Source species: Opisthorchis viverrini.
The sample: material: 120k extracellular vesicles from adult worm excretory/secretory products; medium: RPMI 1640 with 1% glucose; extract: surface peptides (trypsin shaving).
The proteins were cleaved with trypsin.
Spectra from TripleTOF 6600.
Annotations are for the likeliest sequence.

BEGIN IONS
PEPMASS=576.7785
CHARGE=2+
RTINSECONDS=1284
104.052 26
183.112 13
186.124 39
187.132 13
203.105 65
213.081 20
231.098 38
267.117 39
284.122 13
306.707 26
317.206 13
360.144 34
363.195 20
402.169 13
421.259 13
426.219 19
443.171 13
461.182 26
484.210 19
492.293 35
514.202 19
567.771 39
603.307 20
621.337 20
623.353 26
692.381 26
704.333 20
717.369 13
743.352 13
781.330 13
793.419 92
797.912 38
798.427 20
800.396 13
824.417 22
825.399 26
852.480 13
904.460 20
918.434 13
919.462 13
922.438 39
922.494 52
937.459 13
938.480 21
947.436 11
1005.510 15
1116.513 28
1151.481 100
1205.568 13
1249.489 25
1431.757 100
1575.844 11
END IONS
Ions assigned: y3 421.26, y4 492.29, y5 621.34, y6 692.38, y7 793.42, b2 231.10, b3 360.14, b4 461.18, y8-H2O 904.46, b4-H2O 443.17, a2 203.11, parent-H2O++ 567.77
Peptide matches:
* TEETAEAFVR, probability 0.99
Precursor error: -3.0 ppm; Bonds covered: 6 of 9; Measured neutral mass: 1151.542 Da; Residues the ladder does not order: T1-E2, F8-R10